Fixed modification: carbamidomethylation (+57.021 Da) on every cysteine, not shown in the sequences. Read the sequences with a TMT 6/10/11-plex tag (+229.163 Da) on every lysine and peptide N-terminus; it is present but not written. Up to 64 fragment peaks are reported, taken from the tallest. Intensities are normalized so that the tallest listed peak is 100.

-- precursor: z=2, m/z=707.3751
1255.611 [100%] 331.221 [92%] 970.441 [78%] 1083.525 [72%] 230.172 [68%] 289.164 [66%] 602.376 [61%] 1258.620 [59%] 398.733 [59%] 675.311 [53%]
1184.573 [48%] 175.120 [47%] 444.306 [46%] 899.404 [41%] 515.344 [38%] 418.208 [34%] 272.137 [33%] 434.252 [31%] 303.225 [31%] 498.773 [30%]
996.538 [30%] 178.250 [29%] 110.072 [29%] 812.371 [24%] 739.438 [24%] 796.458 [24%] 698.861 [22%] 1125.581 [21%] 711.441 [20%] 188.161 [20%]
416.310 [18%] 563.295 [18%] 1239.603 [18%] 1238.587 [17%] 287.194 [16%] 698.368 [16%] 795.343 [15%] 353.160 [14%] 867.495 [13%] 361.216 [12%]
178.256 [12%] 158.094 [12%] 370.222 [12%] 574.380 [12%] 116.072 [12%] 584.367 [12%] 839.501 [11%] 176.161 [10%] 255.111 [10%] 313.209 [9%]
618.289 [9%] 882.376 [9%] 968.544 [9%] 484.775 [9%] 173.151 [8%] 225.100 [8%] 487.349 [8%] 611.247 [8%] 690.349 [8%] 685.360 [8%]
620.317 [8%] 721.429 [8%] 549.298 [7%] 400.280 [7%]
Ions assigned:
y1	175.120
y2	289.164
y3	418.208
y5	618.289
y6	675.311
y7	812.371
y8	899.404
y9	970.441
y10	1083.525
b1	331.221
b2	444.306
b3	515.344
b4	602.376
b5	739.438
b5(2+)	370.222
b6	796.458
b6(2+)	398.733
b7	867.495
b7(2+)	434.252
b8	996.538
b8(2+)	498.773
b9	1125.581
b9(2+)	563.295
b10(2+)	620.317
y1-NH3	158.094
y2-NH3	272.137
y7-NH3	795.343
y8-NH3	882.376
b4-H2O	584.367
b5-H2O	721.429
b5-H2O(2+)	361.216
a1	303.225
a2	416.310
a3	487.349
a4	574.380
a5	711.441
a7	839.501
a8	968.544
parent-H2O(2+)	698.368
parent-NH3(2+)	698.861
int SH	225.100
int ASHG	353.160
imm H	110.072
whole tag	230.172
Best match: TIASHGAEENR
How sure: almost certain, 99%
Calculated monoisotopic mass: 1412.7211 Da
Precursor error: +10.3 ppm
Bond coverage: 10 of 10
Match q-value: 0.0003
Protein: PEGA domain-containing protein (Dhaf_4294, B8FUM9)
Organism: Desulfitobacterium hafniense
Precursor neutral mass: 1412.736 Da
Stretches of unproven order: none

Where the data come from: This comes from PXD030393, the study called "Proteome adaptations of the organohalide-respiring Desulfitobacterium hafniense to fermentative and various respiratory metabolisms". Sample source (organism): Desulfitobacterium hafniense DCB-2. Sample details: strain: DCB-2; material: cells; extract: OFF-Gel peptide fraction; fraction: 05. The protease here was trypsin. Mass spectrometer Orbitrap Fusion Lumos, fragmentation HCD.